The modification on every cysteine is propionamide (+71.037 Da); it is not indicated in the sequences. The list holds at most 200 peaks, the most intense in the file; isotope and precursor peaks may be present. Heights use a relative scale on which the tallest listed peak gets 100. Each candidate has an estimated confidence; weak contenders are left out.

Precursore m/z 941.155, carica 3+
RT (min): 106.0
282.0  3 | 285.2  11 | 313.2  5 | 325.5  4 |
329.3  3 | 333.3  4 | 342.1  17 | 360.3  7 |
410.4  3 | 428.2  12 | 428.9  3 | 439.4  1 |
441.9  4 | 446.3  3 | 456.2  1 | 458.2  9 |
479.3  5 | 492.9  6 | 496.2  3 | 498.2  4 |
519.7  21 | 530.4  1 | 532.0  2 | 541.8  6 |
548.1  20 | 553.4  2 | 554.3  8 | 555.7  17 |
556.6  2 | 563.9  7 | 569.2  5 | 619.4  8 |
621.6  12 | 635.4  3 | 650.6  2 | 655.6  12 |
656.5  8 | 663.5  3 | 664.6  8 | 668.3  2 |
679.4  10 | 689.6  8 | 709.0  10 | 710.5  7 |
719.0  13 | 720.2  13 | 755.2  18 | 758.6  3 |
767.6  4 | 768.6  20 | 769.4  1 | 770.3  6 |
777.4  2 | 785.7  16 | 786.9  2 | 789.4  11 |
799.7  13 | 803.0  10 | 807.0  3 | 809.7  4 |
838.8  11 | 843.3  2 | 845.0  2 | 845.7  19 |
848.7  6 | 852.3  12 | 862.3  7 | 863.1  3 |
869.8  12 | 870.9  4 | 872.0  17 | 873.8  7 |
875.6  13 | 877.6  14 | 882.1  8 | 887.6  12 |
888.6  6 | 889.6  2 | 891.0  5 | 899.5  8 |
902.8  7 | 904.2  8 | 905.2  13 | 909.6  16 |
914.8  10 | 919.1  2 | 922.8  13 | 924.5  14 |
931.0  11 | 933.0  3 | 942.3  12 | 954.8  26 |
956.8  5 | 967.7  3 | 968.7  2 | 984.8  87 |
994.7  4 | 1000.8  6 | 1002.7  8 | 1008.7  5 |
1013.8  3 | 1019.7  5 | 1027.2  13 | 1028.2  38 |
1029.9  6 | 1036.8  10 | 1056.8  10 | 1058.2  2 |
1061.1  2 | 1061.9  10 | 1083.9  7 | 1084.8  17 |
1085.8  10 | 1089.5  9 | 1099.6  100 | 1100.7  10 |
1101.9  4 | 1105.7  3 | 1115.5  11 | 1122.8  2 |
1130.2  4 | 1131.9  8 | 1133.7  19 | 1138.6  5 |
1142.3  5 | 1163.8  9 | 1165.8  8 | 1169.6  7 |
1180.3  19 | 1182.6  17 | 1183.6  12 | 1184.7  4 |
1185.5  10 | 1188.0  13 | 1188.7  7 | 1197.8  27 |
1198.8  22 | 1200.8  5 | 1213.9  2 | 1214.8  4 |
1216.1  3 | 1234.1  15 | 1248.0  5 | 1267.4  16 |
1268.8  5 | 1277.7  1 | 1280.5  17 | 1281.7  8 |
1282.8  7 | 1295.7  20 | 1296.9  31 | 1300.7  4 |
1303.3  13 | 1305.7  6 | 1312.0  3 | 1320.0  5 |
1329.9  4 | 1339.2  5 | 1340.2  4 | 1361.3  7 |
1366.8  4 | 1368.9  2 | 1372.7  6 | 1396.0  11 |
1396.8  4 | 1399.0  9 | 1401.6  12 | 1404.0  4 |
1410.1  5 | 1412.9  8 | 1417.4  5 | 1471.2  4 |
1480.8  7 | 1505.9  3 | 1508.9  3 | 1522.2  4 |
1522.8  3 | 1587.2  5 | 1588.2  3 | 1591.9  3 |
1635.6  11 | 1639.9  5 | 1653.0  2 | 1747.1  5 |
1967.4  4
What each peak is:
* 914.8 = y8
* 1013.8 = y9 +V
* 1213.9 = y11 +EA
* 1412.9 = y13 +AQ
* 862.3 = y17(2+)
* 555.7 = b6
* 1000.8 = b11
* 1099.6 = b12 +V
* 1480.8 = b17
* 869.8 = b19(2+) +QE
* 905.2 = b20(2+) +A
* 954.8 = b21(2+) +V
* 1197.8 = b25(2+)
* 1396.0 = y13-NH3
* 768.6 = y7-NH3 or b8-NH3
* 785.7 = y7 or b8
* 1084.8 = y10 or y22(2+)
* 556.6 = b6 13C
* 1100.7 = b12 13C
* 1396.8 = y13-NH3 13C
Top candidate: LVPMGGVMSGAVPAAAAQEAVEEDIPIAK
Reliability: highly likely
PTMs: none | Elemental formula: C123H205N31O40S2 | Calculated mass: 2820.4402 Da | Bond coverage: 10 of 28 | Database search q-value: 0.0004 | Protein's organism: Homo sapiens | Measured neutral mass: 2820.443 Da | Specificity: one end was not made by the enzyme | Stretches of unproven order: L1-G6, V7-A11, P13-A16, E22-I25, P26-K29

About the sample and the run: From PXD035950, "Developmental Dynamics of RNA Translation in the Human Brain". Origin (species): Homo sapiens. Recorded for this sample: material: neurons. For digestion, trypsin was used. Instrument: LTQ Orbitrap Velos, CID. The fragment scans are low resolution (about ±0.5 m/z).